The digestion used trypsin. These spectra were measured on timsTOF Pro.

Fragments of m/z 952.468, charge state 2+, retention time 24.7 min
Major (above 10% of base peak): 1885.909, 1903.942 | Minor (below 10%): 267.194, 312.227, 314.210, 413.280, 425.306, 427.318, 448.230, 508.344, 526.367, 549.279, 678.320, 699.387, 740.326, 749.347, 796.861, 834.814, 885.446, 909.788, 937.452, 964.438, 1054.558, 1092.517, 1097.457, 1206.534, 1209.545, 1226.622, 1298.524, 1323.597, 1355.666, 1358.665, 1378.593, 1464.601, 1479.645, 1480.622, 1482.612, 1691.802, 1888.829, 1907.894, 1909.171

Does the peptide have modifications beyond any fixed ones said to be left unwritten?
Yes; carbamidomethylation on C16.

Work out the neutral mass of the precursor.
First m/z − 1.00728, then × 2: 1902.921 Da.

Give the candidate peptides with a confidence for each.
VIVITGDNQNTAETIC(+57.02)R
P(correct): 99%
Next best: nothing close

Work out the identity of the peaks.
448.230 → y_3
549.279 → y_4
678.320 → y_5
749.347 → y_6
964.438 → y_8
1092.517 → y_9
1206.534 → y_10
1378.593 → y_12
1479.645 → y_13
740.326 → y_13(2+)
796.861 → y_14(2+)
1691.802 → y_15
312.227 → b_3
425.306 → b_4
526.367 → b_5
1054.558 → b_10
1226.622 → b_12
1355.666 → b_13
508.344 → b_5-H2O
1903.942 → parent

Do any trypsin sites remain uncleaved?
None present.